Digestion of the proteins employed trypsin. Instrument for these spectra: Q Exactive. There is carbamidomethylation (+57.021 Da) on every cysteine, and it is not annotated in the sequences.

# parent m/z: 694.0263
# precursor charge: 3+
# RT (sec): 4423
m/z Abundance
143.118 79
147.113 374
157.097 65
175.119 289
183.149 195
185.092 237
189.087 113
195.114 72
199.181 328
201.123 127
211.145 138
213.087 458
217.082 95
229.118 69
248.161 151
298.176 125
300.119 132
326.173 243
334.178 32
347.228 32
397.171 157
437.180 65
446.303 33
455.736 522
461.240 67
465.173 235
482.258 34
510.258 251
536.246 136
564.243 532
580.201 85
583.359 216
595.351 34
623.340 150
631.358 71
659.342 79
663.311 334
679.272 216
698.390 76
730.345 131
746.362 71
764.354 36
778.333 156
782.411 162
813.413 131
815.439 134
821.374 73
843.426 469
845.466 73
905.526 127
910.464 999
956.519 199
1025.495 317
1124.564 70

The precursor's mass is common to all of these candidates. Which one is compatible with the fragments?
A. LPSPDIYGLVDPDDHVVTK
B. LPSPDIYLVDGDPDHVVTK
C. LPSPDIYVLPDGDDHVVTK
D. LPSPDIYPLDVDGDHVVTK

A. The matched b and y ions number 17 for A, 13 for B, 12 for C and 11 for D.

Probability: 0.98
Fragment assignments:
147.113 → y1
248.161 → y2
347.228 → y3
446.303 → y4
583.359 → y5
698.390 → y6
813.413 → y7
910.464 → y8
455.736 → y8^2
1025.495 → y9
1124.564 → y10
211.145 → b2
298.176 → b3
510.258 → b5
623.340 → b6
843.426 → b8
956.519 → b9
183.149 → a2
595.351 → a6
157.097 → internal-PS-28
185.092 → internal-PS
201.123 → internal-VT
213.087 → internal-PD
229.118 → internal-DI
300.119 → internal-SPD
326.173 → internal-PDI
334.178 → internal-IYG
397.171 → internal-PSPD
465.173 → internal-PDDH
564.243 → internal-PDDHV
659.342 → internal-PDIYGL
663.311 → internal-PDDHVV